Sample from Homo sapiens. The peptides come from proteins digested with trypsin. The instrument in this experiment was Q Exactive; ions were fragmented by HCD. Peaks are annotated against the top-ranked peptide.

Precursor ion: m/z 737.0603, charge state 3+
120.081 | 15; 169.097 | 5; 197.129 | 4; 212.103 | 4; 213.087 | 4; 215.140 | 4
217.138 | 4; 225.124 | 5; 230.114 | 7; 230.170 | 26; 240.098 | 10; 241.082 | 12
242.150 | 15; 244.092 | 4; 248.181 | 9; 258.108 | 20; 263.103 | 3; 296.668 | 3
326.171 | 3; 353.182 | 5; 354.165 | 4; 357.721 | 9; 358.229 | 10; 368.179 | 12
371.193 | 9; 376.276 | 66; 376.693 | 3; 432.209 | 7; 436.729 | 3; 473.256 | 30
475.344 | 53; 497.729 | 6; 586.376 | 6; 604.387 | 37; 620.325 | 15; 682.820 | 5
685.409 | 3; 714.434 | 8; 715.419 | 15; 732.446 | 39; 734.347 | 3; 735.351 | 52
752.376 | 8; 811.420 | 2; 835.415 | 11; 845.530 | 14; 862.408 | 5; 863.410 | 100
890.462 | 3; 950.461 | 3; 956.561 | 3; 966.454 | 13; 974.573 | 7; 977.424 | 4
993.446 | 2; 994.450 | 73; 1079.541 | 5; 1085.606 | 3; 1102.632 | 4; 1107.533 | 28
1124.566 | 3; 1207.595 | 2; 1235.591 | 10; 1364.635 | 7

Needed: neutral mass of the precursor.
Subtract 1.00728 from the m/z and multiply the result by 3: 2208.159 Da.

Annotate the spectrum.
y1 +K[TMT6plex] 376.276, y2 +V 475.344, y3 +E 604.387, y4 +Q 732.446, y5 +I 845.530, y6 +E 974.573, y7 +Q 1102.632, b1 +[TMT6plex]-Q 358.229, b2 +D 473.256, b3 +F 620.325, b4 +D 735.351, b5 +Q 863.410, b6 +M 994.450, b7 +L 1107.533, b8 +Q 1235.591, b9 +E 1364.635, y3-H2O 586.376, y4-H2O 714.434, y4-NH3 715.419, y4-H2O^2+ 357.721, y6-H2O 956.561, y7-NH3 1085.606, b6-NH3 977.424, a5 835.415, a6 966.454, a7 1079.541, a8 1207.595, internal QE-CO 230.114, internal QE-H2O 240.098, internal LQ 242.150, internal DQ 244.092, internal QE 258.108, internal DF 263.103, internal LQE-H2O 353.182, internal LQE 371.193, immonium F 120.081, tag ion 230.170

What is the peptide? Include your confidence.
[TMT6plex]-QDFDQMLQEIQEVK[TMT6plex], probability 0.99

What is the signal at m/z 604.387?
For m/z 604.387, the assignment is y3: the last 3 residues (EVK), charge 1+.

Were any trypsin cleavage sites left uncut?
No site was missed.

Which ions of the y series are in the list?
y1, y2, y3, y4, y5, y6 and y7.

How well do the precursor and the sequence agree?
That is an error of +4.0 ppm, since the calculated m/z is 737.0573.